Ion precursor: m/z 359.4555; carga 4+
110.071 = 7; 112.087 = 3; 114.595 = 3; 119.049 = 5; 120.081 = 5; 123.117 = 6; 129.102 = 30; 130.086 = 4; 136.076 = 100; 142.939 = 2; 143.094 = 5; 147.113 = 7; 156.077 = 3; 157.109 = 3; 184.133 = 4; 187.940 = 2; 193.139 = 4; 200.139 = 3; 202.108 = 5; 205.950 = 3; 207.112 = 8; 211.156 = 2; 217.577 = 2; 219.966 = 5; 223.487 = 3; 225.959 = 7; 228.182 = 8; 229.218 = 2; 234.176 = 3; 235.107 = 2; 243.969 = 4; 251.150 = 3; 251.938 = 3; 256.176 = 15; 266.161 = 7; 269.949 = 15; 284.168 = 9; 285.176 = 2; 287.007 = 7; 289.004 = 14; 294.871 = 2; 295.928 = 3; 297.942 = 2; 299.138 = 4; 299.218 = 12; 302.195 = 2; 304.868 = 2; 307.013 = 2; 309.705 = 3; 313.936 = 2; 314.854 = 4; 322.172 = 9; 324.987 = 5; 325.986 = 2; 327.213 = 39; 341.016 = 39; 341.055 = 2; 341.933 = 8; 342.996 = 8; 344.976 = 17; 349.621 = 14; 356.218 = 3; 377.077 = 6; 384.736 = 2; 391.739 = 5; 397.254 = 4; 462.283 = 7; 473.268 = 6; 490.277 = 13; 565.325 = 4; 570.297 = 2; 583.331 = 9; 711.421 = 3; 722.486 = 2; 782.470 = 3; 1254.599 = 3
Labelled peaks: {"110.071": "imm. H", "112.087": "imm. R-NH3", "120.081": "b2-NH3++", "129.102": "y1-H2O+", "130.086": "y1-NH3+", "136.076": "imm. Y", "147.113": "y1+", "200.139": "internal-AK", "207.112": "internal-AY-CO", "228.182": "a2+", "235.107": "internal-AY", "251.150": "internal-IH", "256.176": "b2+", "266.161": "y2-H2O+", "284.168": "y2+", "299.218": "a3+", "327.213": "b3+", "356.218": "y5++", "391.739": "y6++", "397.254": "y3+", "462.283": "a4+", "473.268": "y7++", "490.277": "b4+", "565.325": "y4-H2O+", "583.331": "y4+", "711.421": "y5+", "782.470": "y6+"}
Best hit: RVAYYAKWIHK
Estimated confidence: 99%
Modified residues: none; Formula: C70H103N19O14; Precursor mass error: -0.2 ppm; Share of listed intensity explained: 56%; Bond coverage: 9 of 10; Species: Homo sapiens; Precursor neutral mass: 1433.793 Da

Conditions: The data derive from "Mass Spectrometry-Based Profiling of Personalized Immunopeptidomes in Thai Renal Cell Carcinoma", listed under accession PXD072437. The origin of the sample is Homo sapiens. Sample details: material: kidney tumour tissue; clinical group: renal cell carcinoma; extract: HLA class I immunopeptides (W6/32 immunoprecipitation); fraction: 3. The peptides were analyzed without enzymatic digestion. Acquired on Q Exactive HF.